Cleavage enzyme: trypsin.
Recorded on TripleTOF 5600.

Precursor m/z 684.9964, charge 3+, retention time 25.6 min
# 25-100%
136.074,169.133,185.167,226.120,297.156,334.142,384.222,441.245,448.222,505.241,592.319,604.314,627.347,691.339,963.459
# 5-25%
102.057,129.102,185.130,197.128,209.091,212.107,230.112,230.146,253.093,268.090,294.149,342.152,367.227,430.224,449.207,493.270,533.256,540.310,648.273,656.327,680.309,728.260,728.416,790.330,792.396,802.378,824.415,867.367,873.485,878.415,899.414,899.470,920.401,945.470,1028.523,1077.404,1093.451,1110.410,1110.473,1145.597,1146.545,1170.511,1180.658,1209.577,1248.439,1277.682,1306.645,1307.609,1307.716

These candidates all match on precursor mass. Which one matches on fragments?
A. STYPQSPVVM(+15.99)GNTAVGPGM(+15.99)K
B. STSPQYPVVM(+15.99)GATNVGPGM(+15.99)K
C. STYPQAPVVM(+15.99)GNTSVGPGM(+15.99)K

Candidate C, STYPQAPVVM(+15.99)GNTSVGPGM(+15.99)K. Matched b and y ions per candidate: 5 for A, 4 for B and 10 for C.

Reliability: secure, 99%
Peaks accounted for: [(129.102, "y1-H2O"), (136.074, "imm Y"), (294.149, "y2"), (297.156, "internal PQA"), (334.142, "b3-H2O"), (384.222, "y4-CH4SO"), (441.245, "y5-CH4SO"), (448.222, "y4"), (449.207, "b4"), (505.241, "y5"), (604.314, "y6"), (627.347, "y7-CH4SO"), (691.339, "y7"), (792.396, "y8"), (963.459, "y10"), (1093.451, "y11-NH3"), (1110.473, "y11"), (1209.577, "y12")]